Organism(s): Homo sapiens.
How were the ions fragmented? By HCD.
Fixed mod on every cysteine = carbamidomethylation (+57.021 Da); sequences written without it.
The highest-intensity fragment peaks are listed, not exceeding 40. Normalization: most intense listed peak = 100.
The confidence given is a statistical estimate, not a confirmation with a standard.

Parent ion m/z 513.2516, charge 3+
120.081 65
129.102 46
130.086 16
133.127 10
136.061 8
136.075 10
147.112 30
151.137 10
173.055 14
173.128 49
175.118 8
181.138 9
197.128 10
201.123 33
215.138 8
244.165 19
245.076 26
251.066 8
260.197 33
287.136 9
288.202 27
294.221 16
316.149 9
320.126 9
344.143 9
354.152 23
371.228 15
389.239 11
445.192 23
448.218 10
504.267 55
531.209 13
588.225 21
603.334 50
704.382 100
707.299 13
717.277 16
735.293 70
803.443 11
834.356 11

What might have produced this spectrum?
DGDKDGFVTVDELK (prob. 0.99)

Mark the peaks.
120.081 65 imm F
129.102 46 y1-H2O
130.086 16 y1-NH3
133.127 10 ?
136.061 8 ?
136.075 10 ?
147.112 30 y1
151.137 10 ?
173.055 14 b2
173.128 49 int VT-CO
175.118 8 ?
181.138 9 ?
197.128 10 ?
201.123 33 int VT
215.138 8 ?
244.165 19 ?
245.076 26 int DE
251.066 8 ?
260.197 33 y2
287.136 9 ?
288.202 27 ?
294.221 16 ?
316.149 9 int TVD
320.126 9 int DGF
344.143 9 int VDE
354.152 23 ?
371.228 15 y3-H2O
389.239 11 y3
445.192 23 int TVDE
448.218 10 int KDGF
504.267 55 y4
531.209 13 b5
588.225 21 b6
603.334 50 y5
704.382 100 y6
707.299 13 a7
717.277 16 b7-H2O
735.293 70 b7
803.443 11 y7
834.356 11 b8

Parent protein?
Calumenin (CALU, O43852), residues 81 to 94.